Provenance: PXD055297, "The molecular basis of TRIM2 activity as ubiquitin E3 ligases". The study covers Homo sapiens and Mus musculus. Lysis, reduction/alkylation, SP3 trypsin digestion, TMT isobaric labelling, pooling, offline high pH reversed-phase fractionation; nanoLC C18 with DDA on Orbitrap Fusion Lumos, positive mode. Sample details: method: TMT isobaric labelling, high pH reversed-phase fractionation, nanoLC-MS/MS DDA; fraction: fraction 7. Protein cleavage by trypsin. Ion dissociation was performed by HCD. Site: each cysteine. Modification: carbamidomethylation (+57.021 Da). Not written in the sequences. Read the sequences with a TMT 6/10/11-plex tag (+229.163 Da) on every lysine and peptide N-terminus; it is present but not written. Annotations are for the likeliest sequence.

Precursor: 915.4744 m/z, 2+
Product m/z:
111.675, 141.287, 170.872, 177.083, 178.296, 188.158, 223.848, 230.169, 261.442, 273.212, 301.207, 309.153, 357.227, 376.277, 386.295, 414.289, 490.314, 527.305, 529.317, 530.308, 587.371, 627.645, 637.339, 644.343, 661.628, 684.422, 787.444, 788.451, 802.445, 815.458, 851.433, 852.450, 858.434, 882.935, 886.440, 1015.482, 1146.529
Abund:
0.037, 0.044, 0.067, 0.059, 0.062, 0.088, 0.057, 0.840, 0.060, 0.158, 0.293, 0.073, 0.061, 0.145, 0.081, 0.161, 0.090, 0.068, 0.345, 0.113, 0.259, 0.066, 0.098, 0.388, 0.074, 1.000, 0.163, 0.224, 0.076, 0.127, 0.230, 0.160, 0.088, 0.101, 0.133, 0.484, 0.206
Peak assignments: 684.422 is y4, 230.169 is intact tag, 1015.482 is b7, 644.343 is b4, 529.317 is b3, 301.207 is b1, 587.371 is y3, 1146.529 is b8, 414.289 is b2, 273.212 is a1, 376.277 is y1, 886.440 is b6, 815.458 is y5, 490.314 is y2, 386.295 is a2, 309.153 is int(PPN)
Interpretation: AIDDNQEMPPNK
P(correct): 0.99
Other candidates: nothing close
Modified residues: only the fixed ones; Molecular formula: C72[13C]8H130N18[15N]2O26S; Precursor mass error: -2.9 ppm; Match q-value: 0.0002; Measured neutral mass: 1828.934 Da